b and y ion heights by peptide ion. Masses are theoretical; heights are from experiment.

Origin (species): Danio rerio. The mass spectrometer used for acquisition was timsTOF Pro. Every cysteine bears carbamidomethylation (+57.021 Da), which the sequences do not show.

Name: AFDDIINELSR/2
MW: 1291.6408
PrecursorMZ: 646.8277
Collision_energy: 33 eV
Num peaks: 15
219.113 11 b2
334.140 55 b3
375.235 29 y3
449.167 28 b4
504.278 48 y4
562.251 70 b5
618.321 100 y5
675.335 18 b6
731.405 39 y6
789.378 12 b7
844.489 12 y7
918.420 17 b8
959.516 24 y8
1031.504 22 b9
1074.543 13 y9

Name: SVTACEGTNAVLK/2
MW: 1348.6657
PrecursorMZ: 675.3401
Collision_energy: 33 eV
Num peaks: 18
260.197 17 y2
288.155 30 b3
359.193 39 b4
359.265 7 y3
430.302 48 y4
519.223 51 b5
544.345 31 y5
645.393 37 y6
648.266 31 b6
702.414 75 y7
705.287 73 b7
806.335 17 b8
831.457 37 y8
991.415 18 b10
991.488 100 y9
1062.525 48 y10
1163.573 23 y11
1203.567 28 b12

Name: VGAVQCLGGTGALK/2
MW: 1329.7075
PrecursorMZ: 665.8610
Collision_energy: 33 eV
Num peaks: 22
228.134 53 b3
260.197 10 y2
327.203 38 b4
331.234 22 y3
388.255 35 y4
455.261 21 b5
489.303 12 y5
546.325 34 y6
603.346 100 y7
615.292 24 b6
716.430 95 y8
728.376 12 b7
785.397 24 b8
842.419 4 b9
876.461 93 y9
943.467 8 b10
1000.488 5 b11
1004.519 59 y10
1071.525 14 b12
1103.588 11 y11
1174.625 21 y12
1231.646 11 y13

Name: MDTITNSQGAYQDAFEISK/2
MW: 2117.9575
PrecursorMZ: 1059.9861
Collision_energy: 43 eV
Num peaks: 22
234.145 42 y2
347.229 100 y3
348.122 72 b3
461.206 34 b4
476.271 73 y4
562.254 58 b5
623.340 43 y5
676.297 38 b6
694.377 36 y6
763.329 42 b7
809.404 44 y7
891.388 7 b8
937.463 32 y8
948.409 29 b9
1019.446 38 b10
1100.526 15 y9
1171.563 9 y10
1182.510 8 b11
1228.584 15 y11
1356.643 15 y12
1425.595 14 b13
1443.675 7 y13

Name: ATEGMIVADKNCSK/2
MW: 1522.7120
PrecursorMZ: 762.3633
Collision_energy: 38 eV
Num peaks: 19
234.145 58 y2
302.135 11 b3
359.156 49 b4
394.175 30 y3
490.197 90 b5
508.218 52 y4
603.281 31 b6
636.313 35 y5
702.349 21 b7
751.340 26 y6
773.386 36 b8
822.377 100 y7
888.413 12 b9
921.446 52 y8
1016.508 11 b10
1034.530 36 y9
1130.551 54 b11
1165.570 27 y10
1222.592 27 y11

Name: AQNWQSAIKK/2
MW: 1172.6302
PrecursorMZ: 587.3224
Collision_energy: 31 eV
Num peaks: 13
200.103 31 b2
275.208 73 y2
314.146 100 b3
388.292 57 y3
459.329 58 y4
500.225 15 b4
546.361 97 y5
628.284 26 b5
674.420 88 y6
786.353 12 b7
860.499 26 y7
899.437 62 b8
974.542 26 y8

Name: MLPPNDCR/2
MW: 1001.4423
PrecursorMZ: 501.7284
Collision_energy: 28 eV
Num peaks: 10
245.132 4 b2
335.150 47 y2
342.185 11 b3
439.237 13 b4
450.177 8 y3
564.219 8 y4
661.272 100 y5
668.307 13 b6
758.325 62 y6
871.409 7 y7